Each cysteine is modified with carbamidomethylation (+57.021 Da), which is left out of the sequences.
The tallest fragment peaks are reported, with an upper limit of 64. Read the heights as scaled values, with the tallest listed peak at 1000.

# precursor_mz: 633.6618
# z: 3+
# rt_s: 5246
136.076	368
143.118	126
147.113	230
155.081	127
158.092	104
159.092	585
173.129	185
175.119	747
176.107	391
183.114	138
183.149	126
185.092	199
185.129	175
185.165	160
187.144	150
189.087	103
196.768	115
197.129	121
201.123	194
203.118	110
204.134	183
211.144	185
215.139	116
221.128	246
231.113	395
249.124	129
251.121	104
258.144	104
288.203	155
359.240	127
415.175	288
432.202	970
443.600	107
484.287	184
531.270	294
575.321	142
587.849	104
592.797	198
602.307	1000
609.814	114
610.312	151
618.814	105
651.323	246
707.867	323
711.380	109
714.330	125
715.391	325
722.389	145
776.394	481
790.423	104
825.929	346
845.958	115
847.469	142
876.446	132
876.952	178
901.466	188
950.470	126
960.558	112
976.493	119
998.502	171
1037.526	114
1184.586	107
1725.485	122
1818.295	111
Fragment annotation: 175.119 = y1 +R, 432.202 = y3 +PC, 531.270 = y4 +V, 602.307 = y5 +A, 715.391 = y6 +L, 901.466 = y7 +W, 651.323 = y10++ +RDE, 707.867 = y11++ +I, 776.394 = y12++ +H, 825.929 = y13++ +V, 876.446 = y14++ +T, 249.124 = b2 +FT, 998.502 = b8, 1184.586 = b9 +W, 592.797 = b9++, 158.092 = y1-NH3, 415.175 = y3-NH3, 231.113 = b2-H2O, 221.128 = a2, 173.129 = int. TV-CO, 183.114 = int. TV-H2O, 185.129 = int. LA, 197.129 = int. VP, 201.123 = int. TV, 159.092 = immonium W, 876.952 = y14++ iso1
ID: FTVHIRDEWLAVPCR
Match confidence: almost certain
Other candidates: none found
Mods: only the fixed ones
Explained intensity: 60%

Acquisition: Sample organism: Dicentrarchus labrax. European seabass juveniles were fed plant-based diets with four dietary methionine levels (0.77%, 1%, 1.36% and 1.66% w/w; 1% is the reference diet) for 85 days in triplicate tanks. Liver proteomes of three fish per tank (nine per diet) were compared by label-free shotgun proteomics to assess the hepatic response to methionine supplementation. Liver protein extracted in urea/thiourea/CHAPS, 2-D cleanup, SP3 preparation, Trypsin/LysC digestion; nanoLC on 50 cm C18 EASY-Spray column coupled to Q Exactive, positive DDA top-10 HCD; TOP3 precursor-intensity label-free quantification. Experimental condition: material: liver; time: 85 days of feeding. The peptides result from digestion with trypsin. These spectra were measured on Q Exactive.